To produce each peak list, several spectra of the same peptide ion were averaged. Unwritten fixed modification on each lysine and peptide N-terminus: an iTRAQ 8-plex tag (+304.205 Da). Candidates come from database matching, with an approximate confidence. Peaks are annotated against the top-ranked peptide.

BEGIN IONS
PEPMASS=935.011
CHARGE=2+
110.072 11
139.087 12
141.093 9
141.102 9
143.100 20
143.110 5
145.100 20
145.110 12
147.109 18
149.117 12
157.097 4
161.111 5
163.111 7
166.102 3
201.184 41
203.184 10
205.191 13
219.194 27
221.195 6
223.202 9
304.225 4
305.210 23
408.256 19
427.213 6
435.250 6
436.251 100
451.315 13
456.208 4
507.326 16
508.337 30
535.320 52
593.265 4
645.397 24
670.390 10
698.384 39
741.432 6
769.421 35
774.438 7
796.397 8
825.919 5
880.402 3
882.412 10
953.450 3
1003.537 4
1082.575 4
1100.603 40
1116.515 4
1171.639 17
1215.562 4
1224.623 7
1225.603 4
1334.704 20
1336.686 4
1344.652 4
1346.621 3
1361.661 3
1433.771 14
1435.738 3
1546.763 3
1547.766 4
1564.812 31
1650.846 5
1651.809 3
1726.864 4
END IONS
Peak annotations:
* 451.32 = y1
* 508.34 = y2
* 645.40 = y3
* 774.44 = y4
* 1003.54 = y6
* 1100.60 = y7
* 1171.64 = y8
* 1334.70 = y9
* 1433.77 = y10
* 436.25 = b1
* 535.32 = b2
* 698.38 = b3
* 769.42 = b4
* 1224.62 = b8
* 1361.66 = b9
* 1082.58 = y7-H2O
* 1344.65 = b9-NH3
* 408.26 = a1
* 507.33 = a2
* 670.39 = a3
* 741.43 = a4
* 456.21 = int PTQE
* 593.27 = int PTQEH
* 110.07 = imm H
* 305.21 = cleaved tag
Putative IDs: {"MVYAPTQEHGK": 0.99}
Molecular formula: C69[13C]14H133N21[15N]2O23S
Calculated mass: 1868.0076 Da
Share of listed intensity explained: 58%
From protein: Phosphoenolpyruvate synthase (ppsA, P23538)

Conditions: The sample comes from Escherichia coli. Precursor fragmentation: HCD.